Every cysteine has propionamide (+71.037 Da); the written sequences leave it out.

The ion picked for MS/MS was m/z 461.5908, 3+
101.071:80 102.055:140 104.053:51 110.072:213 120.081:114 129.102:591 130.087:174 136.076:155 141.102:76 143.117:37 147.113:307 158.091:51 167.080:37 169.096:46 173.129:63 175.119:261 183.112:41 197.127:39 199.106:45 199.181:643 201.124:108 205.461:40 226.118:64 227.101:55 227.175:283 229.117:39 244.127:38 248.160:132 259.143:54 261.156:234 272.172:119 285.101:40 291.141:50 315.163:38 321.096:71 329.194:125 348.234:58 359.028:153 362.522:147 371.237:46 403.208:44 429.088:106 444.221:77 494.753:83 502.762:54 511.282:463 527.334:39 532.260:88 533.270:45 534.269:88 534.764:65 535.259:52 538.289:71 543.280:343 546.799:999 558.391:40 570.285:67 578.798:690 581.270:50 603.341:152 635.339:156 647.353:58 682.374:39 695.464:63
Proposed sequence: IIAPANM[+15.9949]ERPVR (0.99)
Elemental formula: C59H103N19O17S | Monoisotopic mass: 1381.7500 Da | Precursor error: +0.4 ppm | Share of listed intensity explained: 53% | Bond coverage: 6 of 11 | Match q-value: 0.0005 | Protein: Abl interactor 1 (ABI1, Q8IZP0) | Species: Homo sapiens | Order not shown by the fragments: A5-R9, P10-V11
Annotated peaks: 102.055 -> imm. E; 104.053 -> imm. M; 158.091 -> y1-17; 175.119 -> y1; 199.181 -> a2; 227.175 -> b2; 362.522 -> y9^3; 371.237 -> y3; 494.753 -> y8^2; 511.282 -> y9-64^2; 534.269 -> y9-18^2; 534.764 -> y9-17^2; 543.280 -> y9^2; 546.799 -> y10-64^2; 570.285 -> y10-17^2; 578.798 -> y10^2; 603.341 -> y11-64^2; 635.339 -> y11^2

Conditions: Sample from Homo sapiens. The sample: material: anti-Flag immunoprecipitate from whole-cell lysate; extract: Flag affinity pull-down, SDS-PAGE gel bands. The protein sample was treated with trypsin for digestion. For these measurements the instrument was Q Exactive HF and fragmentation was done by HCD.